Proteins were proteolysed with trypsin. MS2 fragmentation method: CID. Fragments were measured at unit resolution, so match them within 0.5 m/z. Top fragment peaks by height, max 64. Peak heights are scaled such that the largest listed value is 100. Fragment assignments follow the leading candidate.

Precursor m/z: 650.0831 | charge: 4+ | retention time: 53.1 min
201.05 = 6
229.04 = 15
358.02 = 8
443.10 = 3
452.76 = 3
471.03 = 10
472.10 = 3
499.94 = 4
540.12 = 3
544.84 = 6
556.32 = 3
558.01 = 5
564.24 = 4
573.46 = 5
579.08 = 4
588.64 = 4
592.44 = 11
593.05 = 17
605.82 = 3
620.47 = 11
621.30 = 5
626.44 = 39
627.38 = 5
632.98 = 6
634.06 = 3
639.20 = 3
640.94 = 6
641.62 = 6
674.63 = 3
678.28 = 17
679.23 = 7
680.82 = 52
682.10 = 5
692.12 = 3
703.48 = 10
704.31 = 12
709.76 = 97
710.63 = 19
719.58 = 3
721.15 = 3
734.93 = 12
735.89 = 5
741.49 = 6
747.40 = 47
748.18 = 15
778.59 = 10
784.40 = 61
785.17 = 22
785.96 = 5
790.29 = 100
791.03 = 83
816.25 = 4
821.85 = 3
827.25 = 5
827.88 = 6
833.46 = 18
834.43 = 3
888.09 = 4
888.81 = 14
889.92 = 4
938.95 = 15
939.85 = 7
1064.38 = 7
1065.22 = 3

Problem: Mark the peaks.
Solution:
* 678.28 = y12++
* 734.93 = y13++
* 816.25 = y14++
* 888.81 = y16++
* 938.95 = y17++
* 626.44 = y17+++
* 680.82 = y18+++
* 709.76 = y19+++
* 747.40 = y20+++
* 790.29 = y21+++
* 833.46 = y22+++
* 229.04 = b2+
* 358.02 = b3+
* 471.03 = b4+
* 721.15 = b6+
* 540.12 = b5-H2O+
* 201.05 = a2+
* 620.47 = y17-H2O+++ or y11++
* 472.10 = b4+ isotope

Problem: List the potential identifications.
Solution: VEELSYTGSYLDIEKPINAGDRK
Confidence: 99%
Other contenders: nothing close

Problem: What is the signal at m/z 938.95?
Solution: At m/z 938.95 the ion is y17++, which denotes the last 17 residues (TGSYLDIEKPINAGDRK), charge 2+.

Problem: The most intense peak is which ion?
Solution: m/z 790.29 is identified as y21+++, representing the last 21 residues (ELSYTGSYLDIEKPINAGDRK), charge 3+.

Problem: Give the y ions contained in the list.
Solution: y12, y13, y14, y16, y17, y18, y19, y20, y21 and y22.

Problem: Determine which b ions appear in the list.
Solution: b2, b3, b4 and b6.